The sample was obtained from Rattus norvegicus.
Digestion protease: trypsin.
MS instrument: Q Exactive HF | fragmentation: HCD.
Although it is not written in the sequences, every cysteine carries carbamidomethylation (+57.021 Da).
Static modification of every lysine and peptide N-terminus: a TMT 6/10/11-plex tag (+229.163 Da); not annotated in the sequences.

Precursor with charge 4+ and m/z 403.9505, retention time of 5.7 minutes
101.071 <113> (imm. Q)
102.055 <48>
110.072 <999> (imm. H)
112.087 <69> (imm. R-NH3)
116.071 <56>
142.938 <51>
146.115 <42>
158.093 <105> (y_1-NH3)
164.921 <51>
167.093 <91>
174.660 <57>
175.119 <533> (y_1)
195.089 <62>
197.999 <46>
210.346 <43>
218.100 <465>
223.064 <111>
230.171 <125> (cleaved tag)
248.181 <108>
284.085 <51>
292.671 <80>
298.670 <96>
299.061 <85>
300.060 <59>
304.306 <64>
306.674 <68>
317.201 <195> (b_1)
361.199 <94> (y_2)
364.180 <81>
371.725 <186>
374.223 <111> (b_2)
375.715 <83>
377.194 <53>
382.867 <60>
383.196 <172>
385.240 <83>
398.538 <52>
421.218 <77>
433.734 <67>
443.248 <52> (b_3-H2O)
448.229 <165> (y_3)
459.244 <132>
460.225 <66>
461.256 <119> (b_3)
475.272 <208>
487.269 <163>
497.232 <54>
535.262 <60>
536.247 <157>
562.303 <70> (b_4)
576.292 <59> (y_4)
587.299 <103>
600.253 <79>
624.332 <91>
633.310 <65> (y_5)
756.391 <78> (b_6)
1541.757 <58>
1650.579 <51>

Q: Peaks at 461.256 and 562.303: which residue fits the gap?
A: The observed gap, 101.047, agrees with the residue mass of threonine (T), 101.048.

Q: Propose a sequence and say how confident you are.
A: SGSTHGHSGQSWR (prob. 0.99)

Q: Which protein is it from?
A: Constitutive coactivator of peroxisome proliferator-activated receptor gamma (Fam120b, A0A0G2K8J8), residues 756 to 768; number of other genes with the same peptide: 1.